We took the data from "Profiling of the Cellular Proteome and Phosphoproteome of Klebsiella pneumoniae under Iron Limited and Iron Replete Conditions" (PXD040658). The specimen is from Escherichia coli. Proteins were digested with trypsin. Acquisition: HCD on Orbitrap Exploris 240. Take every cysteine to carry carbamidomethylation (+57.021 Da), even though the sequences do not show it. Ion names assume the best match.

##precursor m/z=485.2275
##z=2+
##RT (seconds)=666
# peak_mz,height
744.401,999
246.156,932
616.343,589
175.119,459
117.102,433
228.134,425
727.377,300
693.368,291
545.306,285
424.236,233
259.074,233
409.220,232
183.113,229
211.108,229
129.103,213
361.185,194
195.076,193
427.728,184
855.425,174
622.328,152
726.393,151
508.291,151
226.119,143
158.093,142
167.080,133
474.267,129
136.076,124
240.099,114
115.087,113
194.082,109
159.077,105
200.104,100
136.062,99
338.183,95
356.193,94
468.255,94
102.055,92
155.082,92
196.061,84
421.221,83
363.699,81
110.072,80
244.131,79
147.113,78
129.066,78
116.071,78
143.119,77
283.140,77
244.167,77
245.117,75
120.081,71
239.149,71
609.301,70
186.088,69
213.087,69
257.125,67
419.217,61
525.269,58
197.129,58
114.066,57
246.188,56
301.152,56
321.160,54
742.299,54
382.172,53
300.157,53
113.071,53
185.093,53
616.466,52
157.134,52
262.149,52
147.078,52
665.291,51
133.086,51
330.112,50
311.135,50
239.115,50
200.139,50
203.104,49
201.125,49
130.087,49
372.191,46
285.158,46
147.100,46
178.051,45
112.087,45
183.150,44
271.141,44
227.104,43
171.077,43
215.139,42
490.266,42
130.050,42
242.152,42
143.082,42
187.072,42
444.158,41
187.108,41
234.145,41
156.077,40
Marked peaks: y1 +R = 175.12, y2 +Y = 338.18, y3 +A = 409.22, y4 +V = 508.29, y5 +N = 622.33, y6 +A = 693.37, y1-NH3 = 158.09, y2-NH3 = 321.16, b2-CH4SO = 213.09, b2-H2O = 259.07, b3-H2O = 330.11, b4-H2O = 444.16, a1 = 102.06, R-NH3 immonium = 112.09, Y immonium = 136.08
Best hit: EM(ox)ANVAYR
Estimated probability: 0.99
PTMs: oxidation on M2; Calculated mass: 968.4386 Da; Precursor mass error: +1.9 ppm; Share of listed intensity explained: 18%; Bond coverage: 6 of 7; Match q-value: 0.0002; Source protein: Adenylosuccinate lyase (purB, P0AB89); Protein positions: 183-190; Organism: Escherichia coli; Neutral mass: 968.440 Da; Residues the ladder does not order: E1-M2